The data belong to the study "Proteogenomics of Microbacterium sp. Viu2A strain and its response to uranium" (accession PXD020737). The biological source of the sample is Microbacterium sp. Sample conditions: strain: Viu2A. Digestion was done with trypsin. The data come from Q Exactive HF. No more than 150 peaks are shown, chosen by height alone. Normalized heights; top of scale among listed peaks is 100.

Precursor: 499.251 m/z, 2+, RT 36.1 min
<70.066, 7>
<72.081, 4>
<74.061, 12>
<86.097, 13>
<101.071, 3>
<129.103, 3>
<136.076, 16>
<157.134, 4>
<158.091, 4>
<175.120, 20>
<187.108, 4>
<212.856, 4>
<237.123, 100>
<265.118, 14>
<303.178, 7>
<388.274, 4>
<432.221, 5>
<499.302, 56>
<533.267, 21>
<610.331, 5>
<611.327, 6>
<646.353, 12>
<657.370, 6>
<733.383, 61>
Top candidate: TYSLTEAGR
Probability correct: 98%
Modifications: none
Measured neutral mass: 996.487 Da
Order not fixed by the main ion series: T1-Y2, A7-G8
Matched peaks: 175.120 = y1+, 303.178 = y3+, 432.221 = y4+, 533.267 = y5+, 646.353 = y6+, 733.383 = y7+, 265.118 = b2+, 158.091 = y1-NH3+, 74.061 = a1+, 237.123 = a2+, 86.097 = imm L/I, 136.076 = imm Y